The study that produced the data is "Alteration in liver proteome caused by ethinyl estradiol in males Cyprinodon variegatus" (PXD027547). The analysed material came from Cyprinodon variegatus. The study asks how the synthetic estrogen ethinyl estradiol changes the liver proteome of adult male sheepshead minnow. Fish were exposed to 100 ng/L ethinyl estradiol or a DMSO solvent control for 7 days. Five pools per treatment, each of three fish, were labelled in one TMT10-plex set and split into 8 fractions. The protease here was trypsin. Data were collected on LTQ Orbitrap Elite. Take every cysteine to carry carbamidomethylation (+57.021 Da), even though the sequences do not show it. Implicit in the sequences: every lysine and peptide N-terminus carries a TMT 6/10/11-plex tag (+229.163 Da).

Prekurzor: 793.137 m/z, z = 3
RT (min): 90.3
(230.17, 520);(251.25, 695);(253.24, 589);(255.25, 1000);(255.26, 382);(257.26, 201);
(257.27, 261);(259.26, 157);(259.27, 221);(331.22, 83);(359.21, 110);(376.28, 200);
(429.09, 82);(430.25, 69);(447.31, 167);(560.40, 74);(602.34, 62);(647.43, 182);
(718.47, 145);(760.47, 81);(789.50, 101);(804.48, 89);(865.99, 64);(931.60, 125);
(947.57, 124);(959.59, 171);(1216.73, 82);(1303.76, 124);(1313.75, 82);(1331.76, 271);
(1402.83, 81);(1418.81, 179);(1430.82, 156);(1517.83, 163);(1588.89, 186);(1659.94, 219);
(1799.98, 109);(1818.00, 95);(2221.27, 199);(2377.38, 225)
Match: EAATKPSTSVSAAASLAK, confident, 99%
Molecular formula: C95[13C]12H184N23[15N]3O33; Cleavages seen: 12 of 17; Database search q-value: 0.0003; Source protein: Sorting nexin-1 (A0A3Q2CTD2); Location: 323-340; Taxon: Cyprinodon variegatus; Precursor neutral mass: 2376.389 Da
Ion assignments: 230.17 -> tag ion, 331.22 -> a1, 359.21 -> b1, 376.28 -> y1, 430.25 -> b2, 447.31 -> y2, 560.40 -> y3, 602.34 -> b4, 647.43 -> y4, 718.47 -> y5, 789.50 -> y6, 865.99 -> b14++, 931.60 -> a5, 947.57 -> y8, 959.59 -> b5, 1303.76 -> a9, 1313.75 -> b9-H2O, 1331.76 -> b9, 1402.83 -> a10, 1418.81 -> y13, 1430.82 -> b10, 1588.89 -> b12, 1659.94 -> b13, 1799.98 -> b15-H2O, 1818.00 -> b15, 2377.38 -> prec